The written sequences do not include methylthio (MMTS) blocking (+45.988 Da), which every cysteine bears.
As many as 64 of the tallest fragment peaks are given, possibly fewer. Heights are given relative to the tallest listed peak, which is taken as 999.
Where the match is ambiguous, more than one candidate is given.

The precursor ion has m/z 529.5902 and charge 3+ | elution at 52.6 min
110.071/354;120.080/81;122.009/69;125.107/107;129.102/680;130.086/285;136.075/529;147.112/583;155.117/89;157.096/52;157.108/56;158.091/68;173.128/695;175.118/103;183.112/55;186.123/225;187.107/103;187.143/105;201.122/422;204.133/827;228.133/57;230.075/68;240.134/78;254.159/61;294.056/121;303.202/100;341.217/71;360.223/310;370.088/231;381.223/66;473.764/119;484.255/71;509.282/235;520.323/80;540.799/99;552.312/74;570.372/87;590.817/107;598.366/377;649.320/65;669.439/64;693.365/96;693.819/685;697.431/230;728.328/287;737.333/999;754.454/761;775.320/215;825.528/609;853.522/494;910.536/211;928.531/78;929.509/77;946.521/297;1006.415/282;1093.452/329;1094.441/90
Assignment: LSGCYAPRPSAGPHK (99%)
Mods: only the fixed ones | Formula: C68H107N21O19S2 | Theoretical neutral mass: 1585.7494 Da | Mass error: -0.4 ppm | Intensity explained: 51% | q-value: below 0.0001 | Protein match: Small ribosomal subunit protein eS4B (RPS4B, P0CX36) | Position in protein: 23-37
Assignments:
ion	m/z
H immonium	110.071
y1-H2O+	129.102
y1-NH3+	130.086
Y immonium	136.075
y1+	147.112
a2+	173.128
b2-H2O+	183.112
b2+	201.122
b3-H2O+	240.134
int PR	254.159
int SGC	294.056
int GCY	370.088
y3+	381.223
y9++	473.764
y5+	509.282
y11++	590.817
y7+	693.365
y13++	693.819
y14-H2O++	728.328
y14++	737.333
y9+	946.521

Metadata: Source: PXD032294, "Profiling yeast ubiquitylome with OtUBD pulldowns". This sample is of Saccharomyces cerevisiae origin. Conditions of this sample: material: whole cell lysate, affinity pulldown eluate; medium: YPD; time: mid-exponential phase. The peptides result from digestion with trypsin. Acquisition was done on Q Exactive.